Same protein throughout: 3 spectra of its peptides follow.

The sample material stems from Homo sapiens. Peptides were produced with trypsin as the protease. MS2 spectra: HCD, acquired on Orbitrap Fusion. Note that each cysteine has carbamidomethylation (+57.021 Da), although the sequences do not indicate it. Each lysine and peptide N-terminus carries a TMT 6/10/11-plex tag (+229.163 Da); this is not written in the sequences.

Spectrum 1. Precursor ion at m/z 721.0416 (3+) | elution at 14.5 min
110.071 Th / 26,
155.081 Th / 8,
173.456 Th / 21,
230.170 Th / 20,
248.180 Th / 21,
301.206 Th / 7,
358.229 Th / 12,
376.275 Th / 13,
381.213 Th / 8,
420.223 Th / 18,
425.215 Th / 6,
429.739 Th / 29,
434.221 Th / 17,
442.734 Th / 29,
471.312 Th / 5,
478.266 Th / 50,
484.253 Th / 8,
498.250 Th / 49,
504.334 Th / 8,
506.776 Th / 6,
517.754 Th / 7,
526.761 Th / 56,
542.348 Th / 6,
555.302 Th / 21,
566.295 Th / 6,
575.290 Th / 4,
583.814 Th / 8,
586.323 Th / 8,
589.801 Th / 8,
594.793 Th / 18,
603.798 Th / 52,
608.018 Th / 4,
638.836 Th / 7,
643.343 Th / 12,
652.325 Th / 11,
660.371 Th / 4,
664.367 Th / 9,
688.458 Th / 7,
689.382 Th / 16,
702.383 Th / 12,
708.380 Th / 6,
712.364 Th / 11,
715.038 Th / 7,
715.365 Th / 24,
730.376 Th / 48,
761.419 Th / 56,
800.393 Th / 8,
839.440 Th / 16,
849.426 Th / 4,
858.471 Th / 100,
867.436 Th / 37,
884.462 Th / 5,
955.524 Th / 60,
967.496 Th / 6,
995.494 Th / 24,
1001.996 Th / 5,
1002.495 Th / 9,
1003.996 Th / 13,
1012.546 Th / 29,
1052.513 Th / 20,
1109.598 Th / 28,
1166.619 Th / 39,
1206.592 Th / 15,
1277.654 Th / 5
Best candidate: AGPMGSHQGPGPPPCQK
Assignment confidence: very strong, 99%
Other possibilities: none found
Assigned peaks: [(110.07, "immonium H"), (155.08, "int GP"), (230.17, "cleaved tag"), (301.21, "b1"), (358.23, "b2"), (376.28, "y1"), (381.21, "y4++"), (425.22, "b7-H2O++"), (429.74, "y5++"), (434.22, "b7++"), (478.27, "y6++"), (498.25, "b8++"), (504.33, "y2"), (506.78, "y7++"), (517.75, "b9-H2O++"), (526.76, "b9++"), (555.30, "y8++"), (575.29, "b10++"), (583.81, "y9++"), (586.32, "b4"), (594.79, "b11-H2O++"), (603.80, "b11++"), (643.34, "b5"), (652.33, "b12++"), (664.37, "y3"), (702.38, "a6"), (712.36, "b6-H2O"), (715.04, "precursor-H2O+++"), (715.37, "precursor-NH3+++"), (730.38, "b6"), (761.42, "y4"), (839.44, "a7"), (849.43, "b7-H2O"), (858.47, "y5"), (867.44, "b7"), (955.52, "y6"), (967.50, "a8"), (995.49, "b8"), (1012.55, "y7"), (1052.51, "b9"), (1109.60, "y8"), (1166.62, "y9"), (1206.59, "b11"), (1277.65, "y10-NH3")]

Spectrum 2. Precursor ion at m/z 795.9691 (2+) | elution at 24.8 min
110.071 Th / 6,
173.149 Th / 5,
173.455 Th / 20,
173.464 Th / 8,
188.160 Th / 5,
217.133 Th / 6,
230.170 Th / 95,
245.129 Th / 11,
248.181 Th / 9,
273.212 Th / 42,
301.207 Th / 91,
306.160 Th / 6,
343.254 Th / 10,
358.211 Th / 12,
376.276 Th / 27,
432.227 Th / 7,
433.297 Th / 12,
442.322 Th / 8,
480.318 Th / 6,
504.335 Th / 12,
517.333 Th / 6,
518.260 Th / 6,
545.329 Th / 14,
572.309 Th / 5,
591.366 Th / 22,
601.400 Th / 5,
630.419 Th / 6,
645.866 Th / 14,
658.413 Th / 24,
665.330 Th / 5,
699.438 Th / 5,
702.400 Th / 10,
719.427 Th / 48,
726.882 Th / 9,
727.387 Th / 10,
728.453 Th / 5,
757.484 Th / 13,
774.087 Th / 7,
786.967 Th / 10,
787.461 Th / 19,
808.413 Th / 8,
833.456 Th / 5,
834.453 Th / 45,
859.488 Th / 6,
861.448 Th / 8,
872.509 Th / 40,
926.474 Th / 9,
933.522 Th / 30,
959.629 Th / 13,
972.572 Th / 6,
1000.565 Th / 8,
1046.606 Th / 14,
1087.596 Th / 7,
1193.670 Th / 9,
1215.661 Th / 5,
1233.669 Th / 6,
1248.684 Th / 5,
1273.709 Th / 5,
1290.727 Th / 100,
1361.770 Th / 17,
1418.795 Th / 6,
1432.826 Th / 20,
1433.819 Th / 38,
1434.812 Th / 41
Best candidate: APFLVDQSQK
Assignment confidence: very strong, 99%
Other possibilities: none found
Assigned peaks: [(217.13, "int PF-CO"), (230.17, "cleaved tag"), (245.13, "int PF"), (273.21, "a1"), (301.21, "b1"), (358.21, "int PFL"), (376.28, "y1"), (504.34, "y2"), (517.33, "a3"), (545.33, "b3"), (572.31, "int PFLVD"), (591.37, "y3"), (630.42, "a4"), (645.87, "y9++"), (658.41, "b4"), (702.40, "y4-NH3"), (719.43, "y4"), (757.48, "b5"), (786.97, "precursor-H2O++"), (834.45, "y5"), (872.51, "b6"), (933.52, "y6"), (972.57, "a7"), (1000.57, "b7"), (1046.61, "y7"), (1087.60, "b8"), (1193.67, "y8"), (1215.66, "b9"), (1273.71, "y9-NH3"), (1290.73, "y9")]

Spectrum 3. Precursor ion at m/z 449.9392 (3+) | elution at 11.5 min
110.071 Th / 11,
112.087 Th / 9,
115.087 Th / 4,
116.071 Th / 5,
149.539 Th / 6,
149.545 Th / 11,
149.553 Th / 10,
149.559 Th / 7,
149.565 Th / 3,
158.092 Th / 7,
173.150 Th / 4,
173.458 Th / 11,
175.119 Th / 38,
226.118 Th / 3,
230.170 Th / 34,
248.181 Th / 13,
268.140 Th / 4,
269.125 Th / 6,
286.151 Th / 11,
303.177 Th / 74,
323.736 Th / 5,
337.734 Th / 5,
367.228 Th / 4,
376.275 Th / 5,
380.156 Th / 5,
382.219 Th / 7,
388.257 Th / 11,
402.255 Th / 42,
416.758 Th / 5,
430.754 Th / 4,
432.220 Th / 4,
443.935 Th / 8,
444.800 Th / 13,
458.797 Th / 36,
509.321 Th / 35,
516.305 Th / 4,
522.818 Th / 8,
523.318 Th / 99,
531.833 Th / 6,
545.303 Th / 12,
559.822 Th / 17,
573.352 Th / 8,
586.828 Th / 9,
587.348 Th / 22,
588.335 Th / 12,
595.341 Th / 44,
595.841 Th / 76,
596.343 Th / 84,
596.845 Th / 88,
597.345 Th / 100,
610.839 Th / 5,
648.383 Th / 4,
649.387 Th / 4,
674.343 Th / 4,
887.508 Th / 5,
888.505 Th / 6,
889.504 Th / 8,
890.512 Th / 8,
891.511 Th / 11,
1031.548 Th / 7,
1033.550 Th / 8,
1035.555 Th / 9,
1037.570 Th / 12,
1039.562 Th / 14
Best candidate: SKELEQR
Assignment confidence: very strong, 99%
Other possibilities: none found
Assigned peaks: [(112.09, "immonium R-NH3"), (158.09, "y1-NH3"), (175.12, "y1"), (230.17, "cleaved tag"), (286.15, "y2-NH3"), (303.18, "y2"), (337.73, "b2++"), (402.26, "b3++"), (432.22, "y3"), (443.94, "precursor-H2O+++"), (458.80, "b4++"), (516.31, "y6++"), (523.32, "b5++"), (545.30, "y4"), (587.35, "b6++"), (674.34, "y5")]

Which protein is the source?
Golgi-associated RAB2 interactor protein 5B (GARIN5B, Q8N5Q1).

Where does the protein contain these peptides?
AGPMGSHQGPGPPPCQK (385-401), APFLVDQSQK (412-421), SKELEQR (663-669).

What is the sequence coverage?
Residues covered: 34; residues in the protein: 922; coverage: 4%.